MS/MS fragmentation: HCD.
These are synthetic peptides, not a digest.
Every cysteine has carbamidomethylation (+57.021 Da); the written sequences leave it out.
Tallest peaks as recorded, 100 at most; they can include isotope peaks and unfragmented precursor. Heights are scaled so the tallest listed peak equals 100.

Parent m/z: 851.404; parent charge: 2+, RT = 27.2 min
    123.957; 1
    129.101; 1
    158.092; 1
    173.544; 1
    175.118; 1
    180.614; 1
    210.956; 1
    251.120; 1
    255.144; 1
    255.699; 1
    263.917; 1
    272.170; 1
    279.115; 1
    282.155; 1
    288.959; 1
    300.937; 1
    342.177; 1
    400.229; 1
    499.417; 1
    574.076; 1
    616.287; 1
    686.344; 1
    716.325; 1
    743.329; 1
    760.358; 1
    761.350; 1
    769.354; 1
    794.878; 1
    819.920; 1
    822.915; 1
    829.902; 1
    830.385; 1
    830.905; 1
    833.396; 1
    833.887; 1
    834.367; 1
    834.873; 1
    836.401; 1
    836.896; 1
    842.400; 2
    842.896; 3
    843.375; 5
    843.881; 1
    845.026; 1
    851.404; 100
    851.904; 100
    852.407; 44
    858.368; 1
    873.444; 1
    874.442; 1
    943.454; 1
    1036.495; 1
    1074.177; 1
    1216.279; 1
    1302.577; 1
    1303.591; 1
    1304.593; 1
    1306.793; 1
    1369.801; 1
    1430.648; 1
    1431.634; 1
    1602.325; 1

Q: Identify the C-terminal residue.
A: The residue is arginine (R).

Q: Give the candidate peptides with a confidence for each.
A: {"MFGSSRYLGSSEQPR": "99%"}

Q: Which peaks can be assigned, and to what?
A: p++ M+1 at 851.904; p++ at 851.404; p++ M+2 at 852.407; p-NH3++ at 842.896; p-H2O++ at 842.400; y3 at 400.229; b12 at 1302.577; b13 at 1430.648; y7 at 760.358; y2-NH3 at 255.144; y2 at 272.170; y9 at 1036.495; a2 at 251.120; b12 M+1 at 1303.591; y1 at 175.118; y8 at 873.444; b12 M+2 at 1304.593; y8 M+1 at 874.442; b2 at 279.115; y7-NH3 at 743.329; y1-NH3 at 158.092